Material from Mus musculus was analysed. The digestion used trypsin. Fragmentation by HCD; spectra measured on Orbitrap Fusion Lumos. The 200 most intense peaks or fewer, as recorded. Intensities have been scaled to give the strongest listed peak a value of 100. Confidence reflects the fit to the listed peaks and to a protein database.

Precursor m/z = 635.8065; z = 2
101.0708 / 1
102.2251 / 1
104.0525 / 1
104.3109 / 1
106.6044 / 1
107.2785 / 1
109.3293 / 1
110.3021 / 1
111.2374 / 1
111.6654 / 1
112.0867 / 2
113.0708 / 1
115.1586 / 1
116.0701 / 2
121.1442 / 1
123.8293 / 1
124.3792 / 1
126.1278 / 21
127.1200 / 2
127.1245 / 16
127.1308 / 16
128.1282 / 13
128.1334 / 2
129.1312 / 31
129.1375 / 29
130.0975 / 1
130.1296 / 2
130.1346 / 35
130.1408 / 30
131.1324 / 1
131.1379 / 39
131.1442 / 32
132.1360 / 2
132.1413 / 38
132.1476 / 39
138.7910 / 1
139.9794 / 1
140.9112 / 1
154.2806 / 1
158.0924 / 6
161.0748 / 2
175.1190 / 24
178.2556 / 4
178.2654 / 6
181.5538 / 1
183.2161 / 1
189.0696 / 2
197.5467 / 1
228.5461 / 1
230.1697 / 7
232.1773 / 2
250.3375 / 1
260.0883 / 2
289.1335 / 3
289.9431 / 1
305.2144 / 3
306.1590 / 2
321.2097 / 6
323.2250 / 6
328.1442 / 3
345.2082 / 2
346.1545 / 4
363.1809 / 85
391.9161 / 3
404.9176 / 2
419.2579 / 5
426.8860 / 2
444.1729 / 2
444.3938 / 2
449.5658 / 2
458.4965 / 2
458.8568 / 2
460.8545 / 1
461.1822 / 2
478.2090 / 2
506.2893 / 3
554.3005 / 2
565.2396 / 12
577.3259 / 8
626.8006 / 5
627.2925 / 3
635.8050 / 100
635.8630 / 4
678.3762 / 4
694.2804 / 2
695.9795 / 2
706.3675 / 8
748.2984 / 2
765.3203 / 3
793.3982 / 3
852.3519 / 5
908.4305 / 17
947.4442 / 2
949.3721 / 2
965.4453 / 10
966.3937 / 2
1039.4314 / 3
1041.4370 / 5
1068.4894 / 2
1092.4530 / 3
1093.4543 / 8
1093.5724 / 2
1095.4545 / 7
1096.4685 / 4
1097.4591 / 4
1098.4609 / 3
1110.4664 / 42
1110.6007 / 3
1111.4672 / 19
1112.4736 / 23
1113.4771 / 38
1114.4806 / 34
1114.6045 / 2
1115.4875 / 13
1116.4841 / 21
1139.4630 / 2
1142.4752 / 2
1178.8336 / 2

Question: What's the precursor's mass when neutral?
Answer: 1269.598 Da, obtained as 2 × (m/z − 1.00728).

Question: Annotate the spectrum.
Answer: 635.8050 -> parent^2+, 363.1809 -> y3, 131.1379 -> tag reporter, 132.1476 -> tag reporter, 132.1413 -> tag reporter, 130.1346 -> tag reporter, 131.1442 -> tag reporter, 129.1312 -> tag reporter, 130.1408 -> tag reporter, 129.1375 -> tag reporter, 175.1190 -> y1, 126.1278 -> tag reporter, 908.4305 -> b6, 127.1245 -> tag reporter, 127.1308 -> tag reporter, 128.1282 -> tag reporter, 565.2396 -> y5, 965.4453 -> b7, 706.3675 -> b4, 577.3259 -> b3, 158.0924 -> y1-NH3, 626.8006 -> parent-H2O^2+, 852.3519 -> y8, 419.2579 -> b1, 346.1545 -> y3-NH3, 678.3762 -> a4, 627.2925 -> parent-NH3^2+, 765.3203 -> y7, 793.3982 -> b5, 305.2144 -> intact tag, 289.1335 -> y2-NH3, 506.2893 -> b2, 461.1822 -> y4-NH3, 128.1334 -> tag reporter, 130.1296 -> tag reporter, 112.0867 -> immonium R-NH3, 694.2804 -> y6, 132.1360 -> tag reporter, 306.1590 -> y2, 947.4442 -> b7-H2O, 161.0748 -> internal GM-CO, 260.0883 -> internal SDG, 127.1200 -> tag reporter, 478.2090 -> y4, 189.0696 -> internal GM, 748.2984 -> y7-NH3, 131.1324 -> tag reporter, 104.0525 -> immonium M

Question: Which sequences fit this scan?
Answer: (+304.21)-NSAESDGMR
Probability correct: 99%

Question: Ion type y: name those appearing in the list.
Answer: y1, y2, y3, y4, y5, y6, y7 and y8.

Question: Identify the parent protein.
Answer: Xaa-Pro aminopeptidase 1 (Xpnpep1, Q6P1B1), residues 323 to 331.

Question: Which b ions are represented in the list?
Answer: b1, b2, b3, b4, b5, b6 and b7.

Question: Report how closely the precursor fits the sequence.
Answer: Error in ppm: +3.2 (calculated m/z 635.8045).